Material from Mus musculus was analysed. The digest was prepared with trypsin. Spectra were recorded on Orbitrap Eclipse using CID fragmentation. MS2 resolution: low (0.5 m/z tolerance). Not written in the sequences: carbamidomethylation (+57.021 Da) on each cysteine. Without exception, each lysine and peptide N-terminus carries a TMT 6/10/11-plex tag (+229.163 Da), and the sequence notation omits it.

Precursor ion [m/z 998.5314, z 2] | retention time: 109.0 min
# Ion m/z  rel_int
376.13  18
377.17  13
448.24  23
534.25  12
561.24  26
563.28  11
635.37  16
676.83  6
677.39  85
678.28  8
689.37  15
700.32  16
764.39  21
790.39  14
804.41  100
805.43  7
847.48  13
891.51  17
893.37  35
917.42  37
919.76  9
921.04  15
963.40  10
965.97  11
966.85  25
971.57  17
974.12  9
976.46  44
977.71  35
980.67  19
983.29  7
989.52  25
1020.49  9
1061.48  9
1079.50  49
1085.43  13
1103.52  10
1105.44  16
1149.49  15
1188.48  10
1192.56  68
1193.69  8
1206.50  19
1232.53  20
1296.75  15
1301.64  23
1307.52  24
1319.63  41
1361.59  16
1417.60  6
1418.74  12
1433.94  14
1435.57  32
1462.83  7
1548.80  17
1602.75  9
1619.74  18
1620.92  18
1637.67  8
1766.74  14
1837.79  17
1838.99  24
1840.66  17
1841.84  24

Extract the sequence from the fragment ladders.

The neutral mass calculated from the precursor m/z 998.5314 and charge 2+ is 1995.048 Da.

Here is the y series, read from the C-terminus and starting from water plus a proton (19.018):
y1 376.13: +357.11 = K(+229.16)
y? 677.39: +301.26 = a gap that may be D + W (this step gives no order)
y? 790.39: +113.00 = L/I
y? 891.51: +101.12 = T
y? 1020.49: +128.98 = E
y? 1149.49: +129.00 = E
y? 1296.75: +147.26 = F
y? 1637.67: +340.92 = residues left unassigned
Last y ion to whole peptide (MH+): 358.39 = E with the terminal +229.16

Take a proton (1.007) as the start and read the b series from the N-terminus:
b? 563.28: +562.27 = a gap that may be F + W, or M(+15.99) + W, after taking off the terminal +229.16 (this step gives no order)
b? 700.32: +137.04 = H
b? 847.48: +147.16 = F
b? 976.46: +128.98 = E
b? 1105.44: +128.98 = E
b? 1206.50: +101.06 = T
b? 1319.63: +113.13 = L/I

Across the two ladders, b 563.28 to the complement of y 1637.67: 203.89 = a gap that may be F + G, or G + M(+15.99) (this step gives no order)

That gives E[gap 203.89]HFEETL[gap 301.26]K; these steps do not settle the rest. L = Leu or Ile.

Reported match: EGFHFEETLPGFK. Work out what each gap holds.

Gap 203.89 -> GF (204.090)
Gap 301.26 -> PGF (301.143)
The whole peptide comes to 1995.051 Da, against 1995.048 measured.

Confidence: almost certain
Peak annotations:
376.13,y1
563.28,b3
677.39,y4
678.28,y4 M+1
700.32,b4
790.39,y5
847.48,b5
891.51,y6
976.46,b6
989.52,prec-H2O^2+
1020.49,y7
1105.44,b7
1149.49,y8
1188.48,b8-H2O
1206.50,b8
1296.75,y9
1301.64,b9-H2O
1319.63,b9
1602.75,b12-H2O
1619.74,y12-H2O
1620.92,y12-H2O M+1
1637.67,y12